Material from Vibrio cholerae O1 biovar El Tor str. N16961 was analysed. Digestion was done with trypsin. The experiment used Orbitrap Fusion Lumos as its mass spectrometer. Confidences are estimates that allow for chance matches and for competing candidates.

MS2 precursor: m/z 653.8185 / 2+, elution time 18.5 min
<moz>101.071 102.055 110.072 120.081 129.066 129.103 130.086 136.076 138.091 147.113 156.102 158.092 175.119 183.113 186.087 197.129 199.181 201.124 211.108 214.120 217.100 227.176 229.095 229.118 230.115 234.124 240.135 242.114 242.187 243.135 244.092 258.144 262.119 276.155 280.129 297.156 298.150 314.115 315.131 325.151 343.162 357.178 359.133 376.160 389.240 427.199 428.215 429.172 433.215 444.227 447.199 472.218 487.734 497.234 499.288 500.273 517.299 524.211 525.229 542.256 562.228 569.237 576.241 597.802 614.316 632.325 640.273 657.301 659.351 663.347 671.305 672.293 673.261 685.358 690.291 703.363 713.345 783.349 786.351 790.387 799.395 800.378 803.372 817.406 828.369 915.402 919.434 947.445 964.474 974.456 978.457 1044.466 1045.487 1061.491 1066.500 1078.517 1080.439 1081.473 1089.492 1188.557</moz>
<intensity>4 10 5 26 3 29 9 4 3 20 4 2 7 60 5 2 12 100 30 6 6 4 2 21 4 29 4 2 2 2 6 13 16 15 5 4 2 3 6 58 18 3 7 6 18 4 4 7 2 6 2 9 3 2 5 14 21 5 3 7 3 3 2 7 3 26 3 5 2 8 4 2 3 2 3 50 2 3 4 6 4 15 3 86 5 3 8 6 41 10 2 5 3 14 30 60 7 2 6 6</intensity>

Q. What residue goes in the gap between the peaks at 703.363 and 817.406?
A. gap=114.043; residue=asparagine (N); residue mass=114.043

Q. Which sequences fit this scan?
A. EVNFNADQLEK, probability 99%

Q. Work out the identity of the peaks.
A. {"y1+": 147.11, "y2+": 276.16, "y3+": 389.24, "y4+": 517.30, "y5+": 632.33, "y6+": 703.36, "y7+": 817.41, "y8+": 964.47, "y9+": 1078.52, "b2+": 229.12, "b3+": 343.16, "y1-H2O+": 129.10, "y1-NH3+": 130.09, "y2-H2O+": 258.14, "y4-H2O+": 499.29, "y4-NH3+": 500.27, "y5-H2O+": 614.32, "y6-H2O+": 685.36, "y7-H2O+": 799.40, "y7-NH3+": 800.38, "y8-NH3+": 947.45, "y9-NH3+": 1061.49, "b2-H2O+": 211.11, "b3-H2O+": 325.15, "b4-H2O+": 472.22, "b6-H2O+": 657.30, "a1+": 102.06, "a2+": 201.12, "int NA-CO": 158.09, "int NA": 186.09, "int VN": 214.12, "int NF-CO": 234.12, "int LE": 243.14, "int DQ": 244.09, "int NF": 262.12, "int ADQ": 315.13, "int DQL": 357.18, "int NFN": 376.16, "int ADQL": 428.22, "int NADQ": 429.17, "int NFNA": 447.20, "immonium Q": 101.07, "immonium F": 120.08}
Probably mixed in: IKFEMEQNLR (2+, m/z 654.35): y1+ 175.12, b2+ 242.19, y5+ 659.35, y6+ 790.39, y7+ 919.43, y8+ 1066.50